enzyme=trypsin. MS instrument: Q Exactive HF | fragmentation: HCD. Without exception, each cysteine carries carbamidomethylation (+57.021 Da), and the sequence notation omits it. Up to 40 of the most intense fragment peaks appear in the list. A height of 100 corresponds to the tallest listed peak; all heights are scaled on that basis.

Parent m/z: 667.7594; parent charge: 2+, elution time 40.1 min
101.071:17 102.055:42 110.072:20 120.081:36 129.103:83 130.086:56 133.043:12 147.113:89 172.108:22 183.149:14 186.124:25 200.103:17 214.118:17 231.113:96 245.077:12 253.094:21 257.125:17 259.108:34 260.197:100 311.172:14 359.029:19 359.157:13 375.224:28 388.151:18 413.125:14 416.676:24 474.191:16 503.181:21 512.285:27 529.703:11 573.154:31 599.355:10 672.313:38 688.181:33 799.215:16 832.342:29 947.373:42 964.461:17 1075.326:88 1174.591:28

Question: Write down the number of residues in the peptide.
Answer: Residue count: 10.

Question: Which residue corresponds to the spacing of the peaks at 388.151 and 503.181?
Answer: The gap equals 115.030 and corresponds to aspartate (D), which has a residue mass of 115.027.

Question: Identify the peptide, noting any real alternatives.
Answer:
1. (pyro)-QFEDCCHDLK - very strong

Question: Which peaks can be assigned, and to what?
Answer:
101.071  imm(Q)
102.055  imm(E)
110.072  imm(H)
120.081  imm(F)
129.103  y1-H2O
130.086  y1-NH3
133.043  imm(C(cam))
147.113  y1
231.113  a2
245.077  internal ED
253.094  internal HD
259.108  b2
260.197  y2
375.224  y3
388.151  b3
413.125  internal CHD
416.676  y6²⁺
474.191  y7²⁺
503.181  b4
512.285  y4
529.703  y8-H2O²⁺
573.154  internal DCCH
672.313  y5
832.342  y6
947.373  y7
1075.326  b8

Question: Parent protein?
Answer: Electron transfer flavoprotein small subunit (etfB3, Q18AQ6), residues 158 to 167.